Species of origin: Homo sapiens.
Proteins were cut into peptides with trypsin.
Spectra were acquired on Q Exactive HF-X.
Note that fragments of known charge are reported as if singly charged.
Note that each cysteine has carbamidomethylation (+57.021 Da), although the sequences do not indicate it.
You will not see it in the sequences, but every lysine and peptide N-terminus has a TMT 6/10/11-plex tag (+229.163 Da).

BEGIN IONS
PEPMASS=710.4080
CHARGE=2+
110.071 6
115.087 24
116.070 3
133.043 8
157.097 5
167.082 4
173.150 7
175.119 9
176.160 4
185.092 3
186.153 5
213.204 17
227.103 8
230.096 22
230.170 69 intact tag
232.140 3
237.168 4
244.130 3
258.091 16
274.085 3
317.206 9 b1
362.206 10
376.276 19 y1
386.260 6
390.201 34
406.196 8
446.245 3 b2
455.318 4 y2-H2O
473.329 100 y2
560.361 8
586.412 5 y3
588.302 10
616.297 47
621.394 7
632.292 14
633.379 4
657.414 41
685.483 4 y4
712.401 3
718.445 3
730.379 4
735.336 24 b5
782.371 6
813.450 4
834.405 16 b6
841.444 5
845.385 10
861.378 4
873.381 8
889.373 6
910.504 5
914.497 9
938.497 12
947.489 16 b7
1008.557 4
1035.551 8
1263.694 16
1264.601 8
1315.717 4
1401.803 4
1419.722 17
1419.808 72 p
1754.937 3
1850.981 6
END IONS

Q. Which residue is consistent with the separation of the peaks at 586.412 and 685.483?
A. The gap equals 99.071 and corresponds to valine (V), which has a residue mass of 99.068.

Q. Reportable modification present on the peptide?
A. No, nothing to report.

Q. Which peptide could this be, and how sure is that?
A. SESSDVLPK (99%)

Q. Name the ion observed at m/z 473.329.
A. The identity of the m/z 473.329 peak is y2: the last 2 residues (PK), charge 1+.